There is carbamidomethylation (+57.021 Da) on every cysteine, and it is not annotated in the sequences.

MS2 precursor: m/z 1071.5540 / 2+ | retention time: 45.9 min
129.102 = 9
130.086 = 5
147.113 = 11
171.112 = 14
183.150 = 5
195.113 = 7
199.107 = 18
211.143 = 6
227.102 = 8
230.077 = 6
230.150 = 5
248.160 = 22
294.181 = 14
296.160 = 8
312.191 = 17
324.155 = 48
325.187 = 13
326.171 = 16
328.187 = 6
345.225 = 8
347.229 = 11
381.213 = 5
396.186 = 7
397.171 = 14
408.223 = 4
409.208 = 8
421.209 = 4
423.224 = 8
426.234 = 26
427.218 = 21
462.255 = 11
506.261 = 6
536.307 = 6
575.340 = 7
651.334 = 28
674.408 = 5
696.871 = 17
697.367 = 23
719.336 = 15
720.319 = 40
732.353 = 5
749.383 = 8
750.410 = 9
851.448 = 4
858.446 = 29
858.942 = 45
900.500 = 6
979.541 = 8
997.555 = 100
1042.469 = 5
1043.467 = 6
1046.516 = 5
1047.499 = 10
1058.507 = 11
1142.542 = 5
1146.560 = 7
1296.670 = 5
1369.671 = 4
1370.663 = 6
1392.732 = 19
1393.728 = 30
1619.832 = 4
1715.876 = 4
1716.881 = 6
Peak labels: 129.102 is y1-H2O+, 130.086 is y1-NH3+, 147.113 is y1+, 171.112 is a2+, 183.150 is int. PL-CO, 195.113 is int. PP, 199.107 is b2+, 211.143 is int. PL, 227.102 is int. PE, 230.150 is y2-H2O+, 248.160 is y2+, 294.181 is b3-H2O+, 312.191 is b3+, 324.155 is int. PPE, 325.187 is int. PLN, 326.171 is int. PEV, 328.187 is int. VLD, 347.229 is y3+, 397.171 is int. PPSN[+0.9840], 408.223 is b4-H2O+, 409.208 is b4-NH3+, 421.209 is int. PPEP, 423.224 is int. PPEV, 426.234 is b4+, 462.255 is y4+, 506.261 is b5-NH3+, 536.307 is int. PPEVL, 575.340 is y5+, 651.334 is int. PPEVLD, 674.408 is y6+, 697.367 is y13++, 732.353 is b7-NH3+, 749.383 is b7+, 858.942 is y16++, 900.500 is y8+, 979.541 is y9-H2O+, 997.555 is y9+, 1296.670 is y12+, 1393.728 is y13+, 1716.881 is y16+
Leading candidate: TPLNPPEPPSN[+0.9840]PPEVLDVTK, probability 99%
Chemical formula: C96H152N22O33
Error: +2.0 ppm
Backbone bonds with an ion: 13 of 19
Order not fixed by the main ion series: T1-P2, P5-E7, P9-N11, P13-E14

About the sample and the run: Species of origin: Homo sapiens. Conditions of this sample: clinical group: histologically normal; time: adult; material: heart; extract: basic reversed-phase peptide fractionation; method: basic reversed-phase fractionation, LTQ Orbitrap Velos; fraction: 05. Protease: trypsin. Precursor fragmentation: HCD.